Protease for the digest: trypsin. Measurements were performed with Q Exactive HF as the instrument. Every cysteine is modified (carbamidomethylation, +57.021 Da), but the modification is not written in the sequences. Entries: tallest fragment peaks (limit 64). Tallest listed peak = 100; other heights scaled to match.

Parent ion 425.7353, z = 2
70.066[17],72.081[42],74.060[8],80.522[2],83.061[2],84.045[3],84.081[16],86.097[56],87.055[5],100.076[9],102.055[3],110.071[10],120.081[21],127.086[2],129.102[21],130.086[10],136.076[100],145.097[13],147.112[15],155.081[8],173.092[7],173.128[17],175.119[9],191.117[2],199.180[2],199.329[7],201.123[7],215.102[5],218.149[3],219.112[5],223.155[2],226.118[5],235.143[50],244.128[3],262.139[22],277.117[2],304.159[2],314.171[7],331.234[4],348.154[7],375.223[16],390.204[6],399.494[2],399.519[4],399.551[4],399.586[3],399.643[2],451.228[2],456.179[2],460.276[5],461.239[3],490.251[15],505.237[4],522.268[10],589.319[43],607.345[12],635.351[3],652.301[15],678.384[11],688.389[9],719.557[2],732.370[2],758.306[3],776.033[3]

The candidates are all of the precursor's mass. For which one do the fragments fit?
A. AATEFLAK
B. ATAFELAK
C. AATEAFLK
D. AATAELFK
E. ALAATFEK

B, ATAFELAK. The number of matched b and y ions is 5 for A, 8 for B, 3 for C, 3 for D and 1 for E.

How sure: near certain
Annotated peaks: {"immonium T": 74.060, "immonium E-H2O": 84.045, "immonium K-NH3": 84.081, "immonium L/I": 86.097, "immonium E": 102.055, "immonium F": 120.081, "y1-H2O": 129.102, "y1-NH3": 130.086, "a2": 145.097, "y1": 147.112, "b2-H2O": 155.081, "b2": 173.092, "y2-NH3": 201.123, "y2": 218.149, "b3-H2O": 226.118, "b3": 244.128, "int. ELA": 314.171, "y3": 331.234, "int. AFE": 348.154, "int. FEL": 390.204, "y4": 460.276, "int. AFEL": 461.239, "y5": 607.345, "y6": 678.384}